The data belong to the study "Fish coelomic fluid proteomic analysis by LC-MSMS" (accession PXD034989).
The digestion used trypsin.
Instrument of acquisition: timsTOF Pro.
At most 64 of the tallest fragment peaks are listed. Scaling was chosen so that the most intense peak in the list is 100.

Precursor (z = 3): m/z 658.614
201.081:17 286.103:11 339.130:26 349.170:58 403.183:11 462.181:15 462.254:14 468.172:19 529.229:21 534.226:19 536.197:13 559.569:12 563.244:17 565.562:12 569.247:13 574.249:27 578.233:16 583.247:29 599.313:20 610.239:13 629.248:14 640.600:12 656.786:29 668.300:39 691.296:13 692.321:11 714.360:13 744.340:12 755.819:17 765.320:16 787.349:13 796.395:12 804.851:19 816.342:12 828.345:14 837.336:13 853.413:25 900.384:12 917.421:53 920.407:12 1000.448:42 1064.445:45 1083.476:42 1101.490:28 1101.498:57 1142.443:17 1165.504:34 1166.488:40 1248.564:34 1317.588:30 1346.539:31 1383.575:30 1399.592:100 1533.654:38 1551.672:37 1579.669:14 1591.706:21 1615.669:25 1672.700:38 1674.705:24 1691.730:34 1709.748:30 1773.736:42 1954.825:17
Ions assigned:
y3 349.170
y4 462.254
y5 599.313
y8 917.421
y9 1064.445
y10 1165.504
y10 2+ 583.247
y11 2+ 656.786
y12 1399.592
y14 1615.669
y15 1672.700
y16 1773.736
y7-CH4SO 796.395
y8-CH4SO 853.413
y8-NH3 900.384
y9-CH4SO 1000.448
y10-CH4SO 1101.498
y10-H2O 2+ 574.249
y11-CH4SO 1248.564
y12-H2O 2+ 691.296
y13-H2O 2+ 755.819
y14-CH4SO 1551.672
y16-CH4SO 1709.748
Possible identities:
  AETGSESFTM[Oxidation]GM[Oxidation]NHLSDK	confident, 99%
Modifications: oxidation on M10 and oxidation on M12
Molecular formula: C79H124N22O33S2
Theoretical neutral mass: 1972.8143 Da
Matched intensity: 50%
Cleavages seen: 11 of 17
Residues the ladder does not order: A1-E2, S5-E6, G11-N13, S16-K18